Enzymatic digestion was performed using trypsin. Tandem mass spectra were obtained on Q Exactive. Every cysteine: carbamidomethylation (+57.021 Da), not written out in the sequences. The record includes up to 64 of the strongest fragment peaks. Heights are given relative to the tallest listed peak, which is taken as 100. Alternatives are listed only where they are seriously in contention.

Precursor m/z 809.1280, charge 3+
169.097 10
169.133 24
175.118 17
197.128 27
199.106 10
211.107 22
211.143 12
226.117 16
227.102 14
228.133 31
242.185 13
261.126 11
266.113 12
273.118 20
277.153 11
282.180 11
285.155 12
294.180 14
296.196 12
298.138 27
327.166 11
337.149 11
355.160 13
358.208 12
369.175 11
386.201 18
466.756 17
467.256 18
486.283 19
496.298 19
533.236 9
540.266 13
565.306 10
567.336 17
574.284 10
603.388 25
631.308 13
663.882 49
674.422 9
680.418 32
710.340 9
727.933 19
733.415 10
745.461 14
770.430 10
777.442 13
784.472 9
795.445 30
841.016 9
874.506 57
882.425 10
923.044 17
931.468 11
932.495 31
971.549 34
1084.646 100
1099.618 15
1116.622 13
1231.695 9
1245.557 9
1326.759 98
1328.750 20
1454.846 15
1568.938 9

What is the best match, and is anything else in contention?
VQGPAEYLLKPLALHDLAHAIR
P(correct): 99%
Next best: -

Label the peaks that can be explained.
175.12 → y1
211.11 → b2-NH3
226.12 → int(GPA)
228.13 → b2
282.18 → int(PLA)
285.16 → b3
298.14 → int(PAE)
355.16 → int(GPAE)
466.76 → y8^2+
467.26 → y8^2+ isotope
496.30 → y4
567.34 → y5
574.28 → int(PAEYL)
663.88 → y12^2+
680.42 → y6
727.93 → y13^2+
733.42 → y20^3+
784.47 → y14^2+
795.45 → y7
841.02 → y15^2+
932.50 → y8
1099.62 → b10
1116.62 → y10
1326.76 → y12
1454.85 → y13